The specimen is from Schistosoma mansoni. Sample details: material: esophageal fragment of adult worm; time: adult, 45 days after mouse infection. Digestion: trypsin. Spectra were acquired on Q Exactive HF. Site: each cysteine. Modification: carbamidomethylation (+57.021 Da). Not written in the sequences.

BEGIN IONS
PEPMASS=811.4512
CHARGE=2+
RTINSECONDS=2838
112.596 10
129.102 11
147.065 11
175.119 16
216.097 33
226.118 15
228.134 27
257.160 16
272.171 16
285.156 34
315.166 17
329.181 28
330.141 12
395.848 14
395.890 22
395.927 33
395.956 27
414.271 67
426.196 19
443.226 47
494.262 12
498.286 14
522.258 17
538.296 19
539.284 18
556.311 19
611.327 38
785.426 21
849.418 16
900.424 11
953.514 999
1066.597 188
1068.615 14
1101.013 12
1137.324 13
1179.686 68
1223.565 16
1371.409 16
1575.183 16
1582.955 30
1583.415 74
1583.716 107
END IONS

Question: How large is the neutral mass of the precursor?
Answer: Multiplying (m/z − 1.00728) by 2 gives a neutral mass of 1620.888 Da.

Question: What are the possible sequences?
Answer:
1) LNSQIIPAGQAGSIPR (prob. 99%)

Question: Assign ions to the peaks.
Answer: 175.119 is y1, 272.171 is y2, 785.426 is y8, 953.514 is y10, 1066.597 is y11, 1179.686 is y12, 228.134 is b2, 315.166 is b3, 443.226 is b4, 556.311 is b5, 426.196 is b4-NH3, 538.296 is b5-H2O, 539.284 is b5-NH3, 216.097 is internal SQ, 226.118 is internal PAG, 329.181 is internal SQI, 330.141 is internal NSQ